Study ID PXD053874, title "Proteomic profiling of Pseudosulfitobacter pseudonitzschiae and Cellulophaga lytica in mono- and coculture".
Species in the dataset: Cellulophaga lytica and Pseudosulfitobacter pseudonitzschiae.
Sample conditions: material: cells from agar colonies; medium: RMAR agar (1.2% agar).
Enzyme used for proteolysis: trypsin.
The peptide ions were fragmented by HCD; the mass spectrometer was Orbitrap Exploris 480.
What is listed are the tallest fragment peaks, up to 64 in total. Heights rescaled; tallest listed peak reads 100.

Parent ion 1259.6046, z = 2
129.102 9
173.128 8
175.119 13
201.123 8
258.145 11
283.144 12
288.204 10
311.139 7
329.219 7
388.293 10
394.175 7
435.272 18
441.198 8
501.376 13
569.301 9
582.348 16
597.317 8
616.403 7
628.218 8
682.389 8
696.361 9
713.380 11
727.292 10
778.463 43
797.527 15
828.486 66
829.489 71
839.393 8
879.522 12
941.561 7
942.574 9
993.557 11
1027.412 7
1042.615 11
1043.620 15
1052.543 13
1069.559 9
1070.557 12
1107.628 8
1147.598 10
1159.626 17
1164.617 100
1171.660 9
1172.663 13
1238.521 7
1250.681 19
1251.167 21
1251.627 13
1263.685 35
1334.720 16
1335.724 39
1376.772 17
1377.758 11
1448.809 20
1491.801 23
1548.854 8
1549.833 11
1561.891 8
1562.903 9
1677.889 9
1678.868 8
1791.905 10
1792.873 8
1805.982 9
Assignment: FYTEEGNWDLVGNNTPVFFLR
Confidence: confident
Competing matches: -
PTMs: none; Molecular formula: C118H164N28O34; Calculated mass: 2517.1965 Da; Precursor error: -0.7 ppm; Matched intensity: 38%; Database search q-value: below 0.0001; Source protein: catalase (Celly_3031, F0RDA6); Protein positions: 115-135; Organism: Cellulophaga lytica
Peak annotations:
175.119 y1+
283.144 a2+
288.204 y2+
311.139 b2+
394.175 b3-H2O+
435.272 y3+
582.348 y4+
727.292 b6+
778.463 y6+
879.522 y7+
993.557 y8+
1027.412 b8+
1147.598 y10-NH3+
1164.617 y10+
1238.521 b10-NH3+
1263.685 y11+
1376.772 y12+
1491.801 y13+
1677.889 y14+
1791.905 y15+
Probably co-isolated: TVGVENLDQLIYETIPDDIKLK [z=2] - b2+ 201.123, b3+ 258.145, y3+ 388.293, y4+ 501.376, y5+ 616.403, b7+ 713.380, y7+ 828.486, y9+ 1042.615, b10+ 1069.559, y10+ 1171.660, y11+ 1334.720